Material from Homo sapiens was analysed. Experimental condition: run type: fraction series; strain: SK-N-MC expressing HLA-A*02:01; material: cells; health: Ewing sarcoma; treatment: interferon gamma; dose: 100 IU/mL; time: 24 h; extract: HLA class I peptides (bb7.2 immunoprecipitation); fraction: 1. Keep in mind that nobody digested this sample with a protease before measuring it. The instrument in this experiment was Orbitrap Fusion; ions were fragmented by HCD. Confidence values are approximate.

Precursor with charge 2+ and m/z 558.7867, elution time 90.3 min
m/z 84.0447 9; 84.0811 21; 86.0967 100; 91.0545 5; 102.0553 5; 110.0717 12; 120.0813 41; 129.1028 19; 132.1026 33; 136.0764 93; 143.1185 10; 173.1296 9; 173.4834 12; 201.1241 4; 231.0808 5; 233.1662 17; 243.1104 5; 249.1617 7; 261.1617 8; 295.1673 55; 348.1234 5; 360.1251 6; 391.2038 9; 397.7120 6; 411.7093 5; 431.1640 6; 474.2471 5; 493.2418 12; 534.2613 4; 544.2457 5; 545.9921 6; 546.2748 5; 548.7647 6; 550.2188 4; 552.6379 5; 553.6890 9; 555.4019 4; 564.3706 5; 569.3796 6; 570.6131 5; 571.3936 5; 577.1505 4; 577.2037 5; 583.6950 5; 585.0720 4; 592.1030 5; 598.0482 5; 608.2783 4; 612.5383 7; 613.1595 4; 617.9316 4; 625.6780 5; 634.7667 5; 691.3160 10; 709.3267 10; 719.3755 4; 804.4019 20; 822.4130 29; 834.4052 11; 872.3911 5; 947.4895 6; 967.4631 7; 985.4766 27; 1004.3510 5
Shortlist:
- FIAEM[Oxidation]TIYI, probability 0.99
PTMs: oxidation on M5; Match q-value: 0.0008; Protein's organism: Homo sapiens
Explained peaks:
m/z 84.0447 9 <imm E-H2O>; 84.0811 21 <unknown>; 86.0967 100 <imm L/I>; 91.0545 5 <unknown>; 102.0553 5 <imm E>; 110.0717 12 <unknown>; 120.0813 41 <imm F>; 129.1028 19 <unknown>; 132.1026 33 <y1+>; 136.0764 93 <imm Y>; 143.1185 10 <unknown>; 173.1296 9 <unknown>; 173.4834 12 <unknown>; 201.1241 4 <unknown>; 231.0808 5 <unknown>; 233.1662 17 <a2+>; 243.1104 5 <unknown>; 249.1617 7 <unknown>; 261.1617 8 <b2+>; 295.1673 55 <y2+>; 348.1234 5 <int. AEM[Oxidation]>; 360.1251 6 <unknown>; 391.2038 9 <unknown>; 397.7120 6 <unknown>; 411.7093 5 <unknown>; 431.1640 6 <unknown>; 474.2471 5 <unknown>; 493.2418 12 <unknown>; 534.2613 4 <unknown>; 544.2457 5 <unknown>; 545.9921 6 <unknown>; 546.2748 5 <unknown>; 548.7647 6 <unknown>; 550.2188 4 <unknown>; 552.6379 5 <unknown>; 553.6890 9 <unknown>; 555.4019 4 <unknown>; 564.3706 5 <unknown>; 569.3796 6 <unknown>; 570.6131 5 <unknown>; 571.3936 5 <unknown>; 577.1505 4 <unknown>; 577.2037 5 <unknown>; 583.6950 5 <unknown>; 585.0720 4 <unknown>; 592.1030 5 <unknown>; 598.0482 5 <unknown>; 608.2783 4 <b5+>; 612.5383 7 <unknown>; 613.1595 4 <unknown>; 617.9316 4 <unknown>; 625.6780 5 <unknown>; 634.7667 5 <unknown>; 691.3160 10 <b6-H2O+>; 709.3267 10 <b6+>; 719.3755 4 <unknown>; 804.4019 20 <b7-H2O+>; 822.4130 29 <b7+>; 834.4052 11 <unknown>; 872.3911 5 <unknown>; 947.4895 6 <unknown>; 967.4631 7 <b8-H2O+>; 985.4766 27 <b8+>; 1004.3510 5 <unknown>